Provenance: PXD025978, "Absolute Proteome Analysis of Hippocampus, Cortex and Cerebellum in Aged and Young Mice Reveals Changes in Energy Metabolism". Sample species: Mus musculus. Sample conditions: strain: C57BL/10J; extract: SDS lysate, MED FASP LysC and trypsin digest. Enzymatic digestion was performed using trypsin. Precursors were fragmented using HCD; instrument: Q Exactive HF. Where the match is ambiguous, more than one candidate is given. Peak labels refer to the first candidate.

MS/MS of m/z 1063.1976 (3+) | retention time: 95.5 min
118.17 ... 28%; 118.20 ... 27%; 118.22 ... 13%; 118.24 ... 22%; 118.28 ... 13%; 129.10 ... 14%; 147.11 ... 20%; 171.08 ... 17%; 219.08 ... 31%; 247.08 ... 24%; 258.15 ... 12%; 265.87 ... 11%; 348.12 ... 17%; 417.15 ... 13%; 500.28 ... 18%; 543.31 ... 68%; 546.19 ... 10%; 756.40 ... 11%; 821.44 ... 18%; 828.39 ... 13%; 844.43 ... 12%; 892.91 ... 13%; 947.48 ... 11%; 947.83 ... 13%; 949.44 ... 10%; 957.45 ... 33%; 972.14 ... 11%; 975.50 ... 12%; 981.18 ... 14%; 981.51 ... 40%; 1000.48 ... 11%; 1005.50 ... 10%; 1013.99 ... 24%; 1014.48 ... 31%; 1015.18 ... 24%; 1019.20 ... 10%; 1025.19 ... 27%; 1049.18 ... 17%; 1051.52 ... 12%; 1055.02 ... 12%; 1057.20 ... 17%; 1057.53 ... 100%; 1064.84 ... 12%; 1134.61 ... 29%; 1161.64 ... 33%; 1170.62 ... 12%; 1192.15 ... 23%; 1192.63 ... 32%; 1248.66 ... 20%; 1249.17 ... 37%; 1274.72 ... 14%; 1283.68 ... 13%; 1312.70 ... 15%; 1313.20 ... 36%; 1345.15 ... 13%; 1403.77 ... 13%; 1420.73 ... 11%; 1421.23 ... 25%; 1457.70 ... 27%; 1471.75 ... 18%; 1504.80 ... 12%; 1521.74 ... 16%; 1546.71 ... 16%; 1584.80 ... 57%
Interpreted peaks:
mz,ion
129.10,y(1)-H2O
147.11,y(1)
219.08,a(2)
247.08,b(2)
258.15,y(2)-NH3
348.12,b(3)
417.15,b(4)-H2O
500.28,y(4)
546.19,b(5)-H2O
821.44,y(14)^2+
892.91,b(15)^2+
981.18,y(25)^3+
981.51,y(25)^3+ iso1
1057.20,p-H2O^3+
1057.53,p-NH3^3+
1134.61,y(19)^2+
1161.64,y(10)
1248.66,y(21)^2+
1249.17,y(21)^2+ iso1
1274.72,y(11)
1312.70,y(22)^2+
1313.20,y(22)^2+ iso1
1403.77,y(12)
1420.73,y(24)^2+
1421.23,y(24)^2+ iso1
1504.80,y(13)
1546.71,b(13)
Peptide candidates: {"DMTSEQLDEILRDHTEIVFARTSPQQK": 0.90}
Molecular formula: C135H219N39O48S; Protein: Sodium/potassium-transporting ATPase subunit alpha-2 (Atp1a2, Q6PIE5); Location: 669-695; Species: Mus musculus